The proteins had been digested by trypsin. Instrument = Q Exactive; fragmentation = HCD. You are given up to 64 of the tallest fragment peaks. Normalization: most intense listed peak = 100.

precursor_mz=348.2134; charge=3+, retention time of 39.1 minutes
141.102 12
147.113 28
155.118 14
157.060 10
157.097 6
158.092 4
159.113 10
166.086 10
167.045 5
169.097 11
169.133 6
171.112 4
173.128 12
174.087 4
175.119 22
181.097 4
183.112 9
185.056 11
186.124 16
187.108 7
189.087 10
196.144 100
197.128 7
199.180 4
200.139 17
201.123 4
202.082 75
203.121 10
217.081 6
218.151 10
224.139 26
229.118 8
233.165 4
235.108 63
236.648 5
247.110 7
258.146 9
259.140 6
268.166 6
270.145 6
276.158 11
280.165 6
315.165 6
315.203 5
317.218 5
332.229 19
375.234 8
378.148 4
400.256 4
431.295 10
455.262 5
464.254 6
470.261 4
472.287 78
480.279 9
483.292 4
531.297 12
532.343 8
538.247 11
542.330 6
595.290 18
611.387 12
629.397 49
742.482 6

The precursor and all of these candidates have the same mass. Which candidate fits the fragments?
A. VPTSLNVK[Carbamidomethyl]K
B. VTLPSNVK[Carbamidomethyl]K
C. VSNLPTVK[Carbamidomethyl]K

The peptide is VSNLPTVK[Carbamidomethyl]K (C).

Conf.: 90%
Fragment assignments:
- y8++, 472.287
- y5, 629.397
- y1, 147.113
- y2, 332.229
- y5-H2O, 611.387
- b2-H2O, 169.097
- a2, 159.113
- y3, 431.295
- y4, 532.343
- b2, 187.108
- internal SNL, 315.165
- y6, 742.482
- y5++, 315.203
- internal PTVK[Carbamidomethyl], 483.292